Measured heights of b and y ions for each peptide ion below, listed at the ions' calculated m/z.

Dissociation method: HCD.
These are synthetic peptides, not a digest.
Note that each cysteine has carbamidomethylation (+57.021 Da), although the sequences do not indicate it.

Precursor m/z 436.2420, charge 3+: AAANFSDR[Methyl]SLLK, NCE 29
143.081 430 b2+
147.113 240 y1+
214.119 40 b3+
260.197 120 y2+
315.719 20 y5++
373.232 20 y6++
373.281 10 y3+
416.748 100 y7++
460.313 10 y4+
490.282 250 y8++
547.304 470 y9++
582.822 999 y10++
618.341 390 y11++
630.430 60 y5+
745.457 30 y6+
832.489 160 y7+
979.557 100 y8+
1093.600 20 y9+

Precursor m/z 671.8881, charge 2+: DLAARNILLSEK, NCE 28
147.113 500 y1+
229.118 150 b2+
276.155 280 y2+
300.155 80 b3+
363.187 839 y3+
371.193 10 b4+
377.714 100 b7++
434.256 140 b8++
476.271 350 y4+
490.798 80 b9++
522.314 30 y9++
527.294 50 b5+
534.314 50 b10++
557.833 140 y10++
589.356 160 y5+
598.835 10 b11++
614.375 999 y11++
641.337 70 b6+
702.440 30 y6+
754.421 260 b7+
816.483 40 y7+
867.505 470 b8+
972.584 20 y8+
980.589 539 b9+
1043.621 30 y9+
1067.621 240 b10+
1196.663 370 b11+

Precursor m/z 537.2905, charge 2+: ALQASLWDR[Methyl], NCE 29
185.128 260 b2+
189.135 160 y1+
302.166 10 y4++
304.162 130 y2+
313.187 300 b3+
384.224 60 b4+
445.230 90 y7++
471.256 30 b5+
490.241 490 y3+
501.772 20 y8++
603.325 220 y4+
690.357 649 y5+
761.394 999 y6+
889.453 589 y7+

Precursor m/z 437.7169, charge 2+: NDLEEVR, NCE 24
175.119 110 y1+
230.077 599 b2+
274.187 190 y2+
323.182 50 y5++
343.161 250 b3+
380.695 30 y6++
403.230 360 y3+
472.204 40 b4+
532.273 999 y4+
601.246 10 b5+
645.357 899 y5+
760.384 200 y6+

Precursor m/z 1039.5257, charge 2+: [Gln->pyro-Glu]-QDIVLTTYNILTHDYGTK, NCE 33
147.113 40 y1+
248.160 40 y2+
305.182 100 y3+
340.150 310 b3+
439.219 999 b4+
468.245 220 y4+
552.303 270 b5+
581.299 10 y10++
583.272 120 y5+
653.350 130 b6+
662.830 30 y11++
713.354 50 y12++
720.331 260 y6+
763.878 100 y13++
820.420 70 y14++
821.379 310 y7+
869.954 20 y15++
917.461 20 b8+
934.463 280 y8+
1047.547 100 y9+
1144.589 70 b10+
1161.590 190 y10+
1324.653 180 y11+
1425.701 210 y12+
1526.749 250 y13+
1610.806 20 b14+
1639.833 80 y14+

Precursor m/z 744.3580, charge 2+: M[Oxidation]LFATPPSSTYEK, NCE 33
147.113 30 y1+
261.127 360 b2+
276.155 20 y2+
408.195 440 b3+
439.219 30 y3+
454.722 50 y8++
479.232 50 b4+
540.266 40 y4+
580.280 30 b5+
627.298 50 y5+
714.330 30 y6+
811.383 150 y7+
908.436 999 y8+
1009.484 200 y9+
1080.521 160 y10+
1227.589 150 y11+